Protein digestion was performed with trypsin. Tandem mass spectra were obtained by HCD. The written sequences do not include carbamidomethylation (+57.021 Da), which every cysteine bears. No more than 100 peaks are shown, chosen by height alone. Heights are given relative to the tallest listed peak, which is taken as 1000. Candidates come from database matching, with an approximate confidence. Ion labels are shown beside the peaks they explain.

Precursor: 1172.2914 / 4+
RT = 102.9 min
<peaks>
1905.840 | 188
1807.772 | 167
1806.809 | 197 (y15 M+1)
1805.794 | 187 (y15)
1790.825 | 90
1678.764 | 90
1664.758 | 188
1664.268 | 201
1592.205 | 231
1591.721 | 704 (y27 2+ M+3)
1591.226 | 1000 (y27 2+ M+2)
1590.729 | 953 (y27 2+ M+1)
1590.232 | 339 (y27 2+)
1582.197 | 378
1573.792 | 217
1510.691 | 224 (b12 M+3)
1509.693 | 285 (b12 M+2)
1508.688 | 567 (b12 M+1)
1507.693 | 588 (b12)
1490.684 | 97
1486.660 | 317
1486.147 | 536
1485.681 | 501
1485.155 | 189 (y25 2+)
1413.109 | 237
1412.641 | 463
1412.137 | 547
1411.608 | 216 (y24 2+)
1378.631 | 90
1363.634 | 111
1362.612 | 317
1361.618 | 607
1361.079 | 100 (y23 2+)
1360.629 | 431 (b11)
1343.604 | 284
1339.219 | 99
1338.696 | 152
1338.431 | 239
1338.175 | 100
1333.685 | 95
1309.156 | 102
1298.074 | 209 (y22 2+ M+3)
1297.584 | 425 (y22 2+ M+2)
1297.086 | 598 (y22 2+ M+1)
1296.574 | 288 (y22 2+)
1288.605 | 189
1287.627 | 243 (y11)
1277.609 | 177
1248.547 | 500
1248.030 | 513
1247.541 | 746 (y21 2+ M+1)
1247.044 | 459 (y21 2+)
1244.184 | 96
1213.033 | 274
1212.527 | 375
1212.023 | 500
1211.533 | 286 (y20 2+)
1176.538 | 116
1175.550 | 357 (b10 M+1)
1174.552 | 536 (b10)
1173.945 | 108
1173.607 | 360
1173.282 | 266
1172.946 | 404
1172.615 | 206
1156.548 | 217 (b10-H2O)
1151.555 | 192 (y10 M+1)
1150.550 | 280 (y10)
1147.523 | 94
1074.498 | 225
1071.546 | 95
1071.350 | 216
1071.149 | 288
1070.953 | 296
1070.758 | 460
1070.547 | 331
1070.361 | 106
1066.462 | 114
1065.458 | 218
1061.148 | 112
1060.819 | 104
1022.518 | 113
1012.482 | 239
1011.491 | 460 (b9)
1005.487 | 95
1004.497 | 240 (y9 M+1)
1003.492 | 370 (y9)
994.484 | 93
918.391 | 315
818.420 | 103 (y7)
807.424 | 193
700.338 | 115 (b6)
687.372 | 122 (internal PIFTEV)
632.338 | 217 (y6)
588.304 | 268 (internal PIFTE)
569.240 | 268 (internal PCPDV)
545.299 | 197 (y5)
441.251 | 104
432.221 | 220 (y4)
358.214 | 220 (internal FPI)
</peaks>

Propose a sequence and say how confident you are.
* LVETPCPDVYWFPIFTEVACDELVEEMEHFGQWSLGNNK [near certain]

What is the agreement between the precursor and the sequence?
The calculated value is m/z 1172.2880, and the resulting error is +2.9 ppm.